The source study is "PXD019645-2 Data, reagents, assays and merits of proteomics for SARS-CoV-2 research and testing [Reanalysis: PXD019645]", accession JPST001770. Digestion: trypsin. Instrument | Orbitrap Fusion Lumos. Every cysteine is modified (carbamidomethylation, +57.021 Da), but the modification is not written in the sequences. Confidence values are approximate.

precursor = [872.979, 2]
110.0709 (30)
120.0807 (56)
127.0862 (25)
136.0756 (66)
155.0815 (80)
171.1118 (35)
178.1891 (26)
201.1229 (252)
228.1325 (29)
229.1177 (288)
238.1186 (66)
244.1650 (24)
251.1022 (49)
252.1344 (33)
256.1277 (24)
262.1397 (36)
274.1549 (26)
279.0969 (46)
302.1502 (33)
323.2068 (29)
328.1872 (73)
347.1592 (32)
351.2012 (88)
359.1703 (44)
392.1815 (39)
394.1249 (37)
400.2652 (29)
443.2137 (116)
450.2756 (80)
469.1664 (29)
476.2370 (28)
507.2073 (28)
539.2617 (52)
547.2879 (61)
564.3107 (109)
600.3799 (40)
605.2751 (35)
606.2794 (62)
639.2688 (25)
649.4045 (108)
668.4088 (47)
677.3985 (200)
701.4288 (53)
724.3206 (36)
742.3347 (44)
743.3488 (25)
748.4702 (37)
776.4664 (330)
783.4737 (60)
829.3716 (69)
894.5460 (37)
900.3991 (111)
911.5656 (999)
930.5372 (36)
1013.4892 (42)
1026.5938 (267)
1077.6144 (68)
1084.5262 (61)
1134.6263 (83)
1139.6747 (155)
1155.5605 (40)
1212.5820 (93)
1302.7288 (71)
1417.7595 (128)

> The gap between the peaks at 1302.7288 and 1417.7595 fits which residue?
A difference of 115.0307 is observed; it matches aspartate (D), residue mass 115.0269.

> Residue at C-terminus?
The residue is lysine (K).

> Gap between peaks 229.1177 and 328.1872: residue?
The interval measures 99.0695 and matches valine (V), residue mass 99.0684.

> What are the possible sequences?
* DLVDYLDPLTTVRPK, very strong

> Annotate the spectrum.
y2 = 244.1650, y3 = 400.2652, y5 = 600.3799, y6 = 701.4288, y8 = 911.5656, y9 = 1026.5938, y10 = 1139.6747, y11 = 1302.7288, y12 = 1417.7595, b2 = 229.1177, b3 = 328.1872, b4 = 443.2137, b5 = 606.2794, y8-17 = 894.5460, a2 = 201.1229, internal-DY-28 = 251.1022, internal-DY = 279.0969, internal-DYL = 392.1815, internal-DYLD = 507.2073, internal-PLTTVR = 668.4088, imm. Y = 136.0756

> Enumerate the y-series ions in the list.
y2, y3, y5, y6, y8, y9, y10, y11 and y12.

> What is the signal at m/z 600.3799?
The ion observed at m/z 600.3799 is y5. It represents the last 5 residues (TVRPK), charge 1+.